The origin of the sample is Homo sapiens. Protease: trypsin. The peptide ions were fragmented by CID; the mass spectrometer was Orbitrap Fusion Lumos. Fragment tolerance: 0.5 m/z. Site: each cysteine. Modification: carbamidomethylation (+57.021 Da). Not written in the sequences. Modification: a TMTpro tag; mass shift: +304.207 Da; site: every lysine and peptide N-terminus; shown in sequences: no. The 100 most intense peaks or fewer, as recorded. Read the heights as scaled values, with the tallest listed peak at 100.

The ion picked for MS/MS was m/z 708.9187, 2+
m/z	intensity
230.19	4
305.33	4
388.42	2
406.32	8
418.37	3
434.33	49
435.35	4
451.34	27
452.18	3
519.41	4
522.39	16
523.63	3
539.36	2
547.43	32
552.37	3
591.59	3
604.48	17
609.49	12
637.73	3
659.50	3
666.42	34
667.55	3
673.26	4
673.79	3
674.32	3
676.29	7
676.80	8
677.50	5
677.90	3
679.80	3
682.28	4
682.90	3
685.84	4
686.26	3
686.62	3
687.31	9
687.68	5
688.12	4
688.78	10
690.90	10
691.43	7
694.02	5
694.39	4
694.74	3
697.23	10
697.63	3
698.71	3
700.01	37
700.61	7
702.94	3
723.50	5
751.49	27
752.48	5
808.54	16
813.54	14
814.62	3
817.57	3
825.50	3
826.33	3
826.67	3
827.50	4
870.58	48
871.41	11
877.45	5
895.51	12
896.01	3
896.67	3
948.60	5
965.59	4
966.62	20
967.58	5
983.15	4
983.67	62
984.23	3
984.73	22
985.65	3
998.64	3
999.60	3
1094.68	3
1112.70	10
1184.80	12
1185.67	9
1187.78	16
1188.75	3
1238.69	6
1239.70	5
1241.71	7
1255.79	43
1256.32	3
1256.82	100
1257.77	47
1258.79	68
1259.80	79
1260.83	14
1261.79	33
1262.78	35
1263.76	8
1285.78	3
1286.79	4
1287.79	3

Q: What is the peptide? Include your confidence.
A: {"ELGFGSAK": "99%"}

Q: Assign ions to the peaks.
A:
a1: 406.32
b1: 434.33
b1 isotope: 435.35
y1: 451.34
y1 isotope: 452.18
a2: 519.41
y2: 522.39
b2: 547.43
b3: 604.48
y3: 609.49
y4: 666.42
y4 isotope: 667.55
precursor-H2O^2: 700.01
a4: 723.50
b4: 751.49
b4 isotope: 752.48
b5: 808.54
y5: 813.54
y5 isotope: 814.62
y6: 870.58
y6 isotope: 871.41
b6-H2O: 877.45
b6: 895.51
b7-H2O: 948.60
y7-H2O: 965.59
b7: 966.62
b7 isotope: 967.58
y7: 983.67

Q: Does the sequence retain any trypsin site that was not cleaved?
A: None present.

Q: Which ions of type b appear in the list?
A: b1, b2, b3, b4, b5, b6 and b7.